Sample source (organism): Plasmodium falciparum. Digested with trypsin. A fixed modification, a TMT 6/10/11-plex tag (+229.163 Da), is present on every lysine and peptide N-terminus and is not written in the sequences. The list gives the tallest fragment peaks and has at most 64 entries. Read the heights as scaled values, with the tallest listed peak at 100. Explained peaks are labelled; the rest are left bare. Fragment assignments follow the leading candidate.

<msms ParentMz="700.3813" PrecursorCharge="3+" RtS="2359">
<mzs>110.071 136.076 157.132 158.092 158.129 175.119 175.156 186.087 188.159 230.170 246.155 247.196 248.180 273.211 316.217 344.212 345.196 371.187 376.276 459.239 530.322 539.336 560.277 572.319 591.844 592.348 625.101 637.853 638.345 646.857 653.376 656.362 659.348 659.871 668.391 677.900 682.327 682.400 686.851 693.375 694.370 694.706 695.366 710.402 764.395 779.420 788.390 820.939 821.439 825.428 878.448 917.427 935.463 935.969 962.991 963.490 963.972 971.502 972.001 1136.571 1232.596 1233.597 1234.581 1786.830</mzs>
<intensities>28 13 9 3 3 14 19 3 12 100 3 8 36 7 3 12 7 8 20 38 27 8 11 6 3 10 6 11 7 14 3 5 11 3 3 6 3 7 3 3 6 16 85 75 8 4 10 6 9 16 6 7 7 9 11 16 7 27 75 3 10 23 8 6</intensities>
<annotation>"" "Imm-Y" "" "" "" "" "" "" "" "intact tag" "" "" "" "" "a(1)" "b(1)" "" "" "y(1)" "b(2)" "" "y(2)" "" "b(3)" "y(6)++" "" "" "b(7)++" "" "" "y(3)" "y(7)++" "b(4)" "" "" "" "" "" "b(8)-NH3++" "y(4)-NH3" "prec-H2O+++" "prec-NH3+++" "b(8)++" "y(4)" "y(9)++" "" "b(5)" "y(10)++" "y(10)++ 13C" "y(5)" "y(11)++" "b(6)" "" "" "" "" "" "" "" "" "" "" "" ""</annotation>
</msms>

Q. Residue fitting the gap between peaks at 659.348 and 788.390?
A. The peaks are 129.042 apart, matching glutamate (E) with residue mass 129.043.

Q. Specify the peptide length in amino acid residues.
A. 12 amino acid residues.

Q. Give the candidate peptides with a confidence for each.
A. NDLSEEKN[Deamidated]GNYK (secure, 99%)

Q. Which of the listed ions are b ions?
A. b1, b2, b3, b4, b5, b6, b7 and b8.